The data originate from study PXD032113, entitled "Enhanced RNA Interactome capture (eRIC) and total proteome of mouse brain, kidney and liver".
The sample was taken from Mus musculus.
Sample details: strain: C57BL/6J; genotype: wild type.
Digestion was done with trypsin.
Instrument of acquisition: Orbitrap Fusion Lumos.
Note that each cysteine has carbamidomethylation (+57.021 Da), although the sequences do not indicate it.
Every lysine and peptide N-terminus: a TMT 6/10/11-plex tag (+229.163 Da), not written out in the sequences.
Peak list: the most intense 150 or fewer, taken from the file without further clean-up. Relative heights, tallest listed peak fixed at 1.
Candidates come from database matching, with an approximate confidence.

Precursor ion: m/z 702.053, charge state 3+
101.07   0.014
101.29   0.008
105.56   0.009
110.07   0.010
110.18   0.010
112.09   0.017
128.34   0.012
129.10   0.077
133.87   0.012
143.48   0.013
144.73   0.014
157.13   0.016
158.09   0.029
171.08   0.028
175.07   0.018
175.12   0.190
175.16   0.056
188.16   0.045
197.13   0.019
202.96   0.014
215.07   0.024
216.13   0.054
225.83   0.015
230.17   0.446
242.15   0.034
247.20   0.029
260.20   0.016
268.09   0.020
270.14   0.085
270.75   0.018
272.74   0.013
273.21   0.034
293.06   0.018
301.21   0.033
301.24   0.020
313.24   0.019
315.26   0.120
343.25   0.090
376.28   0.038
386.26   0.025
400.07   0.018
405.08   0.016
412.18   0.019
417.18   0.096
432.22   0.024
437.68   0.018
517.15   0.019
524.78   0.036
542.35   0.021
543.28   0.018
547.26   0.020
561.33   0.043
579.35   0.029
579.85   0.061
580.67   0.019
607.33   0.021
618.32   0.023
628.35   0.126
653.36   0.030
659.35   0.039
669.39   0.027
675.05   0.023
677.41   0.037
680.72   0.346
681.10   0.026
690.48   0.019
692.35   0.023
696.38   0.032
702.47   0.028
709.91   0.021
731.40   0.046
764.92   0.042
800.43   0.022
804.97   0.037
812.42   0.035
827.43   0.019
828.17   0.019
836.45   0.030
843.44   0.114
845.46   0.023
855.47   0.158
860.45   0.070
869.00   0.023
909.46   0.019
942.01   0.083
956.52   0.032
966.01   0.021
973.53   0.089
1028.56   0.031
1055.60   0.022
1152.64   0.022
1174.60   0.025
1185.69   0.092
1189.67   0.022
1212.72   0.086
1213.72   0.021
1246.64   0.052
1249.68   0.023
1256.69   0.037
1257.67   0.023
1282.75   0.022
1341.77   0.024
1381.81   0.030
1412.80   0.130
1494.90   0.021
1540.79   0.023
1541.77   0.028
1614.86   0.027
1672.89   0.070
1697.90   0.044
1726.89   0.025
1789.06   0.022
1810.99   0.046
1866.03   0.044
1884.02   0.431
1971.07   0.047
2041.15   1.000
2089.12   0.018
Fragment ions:
- tag ion, 230.17
- precursor-CH4SO(3+), 680.72
- y(1), 175.12
- y(7), 855.47
- y(10), 1412.80
- b(4)-CH4SO, 628.35
- a(1), 315.26
- b(7)-CH4SO, 1185.69
- b(1), 343.25
- y(8), 1212.72
- b(13)-CH4SO, 1866.03
- y(13)-CH4SO, 1697.90
- y(5), 659.35
- precursor-NH3(3+), 696.38
- b(13)-H2O(2+), 956.52
- b(9)-CH4SO, 1381.81
- y(1)-NH3, 158.09
- y(12), 1614.86
- y(9), 1341.77
- y(3), 432.22
- b(7), 1249.68
- b(4), 692.35
- b(8)-CH4SO, 1282.75
- y(8)+i, 1213.72
- b(10)-CH4SO, 1494.90
- Imm-R-NH3, 112.09
- Imm-Q, 101.07
Candidates, best first:
1. LM[+15.9949]SDAEKPVLNQER (prob. 0.99)
Mods: oxidation on M2
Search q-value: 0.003
Precursor neutral mass: 2103.137 Da
Order not shown by the fragments: S3-D4, P8-V9, L10-N11, Q12-E13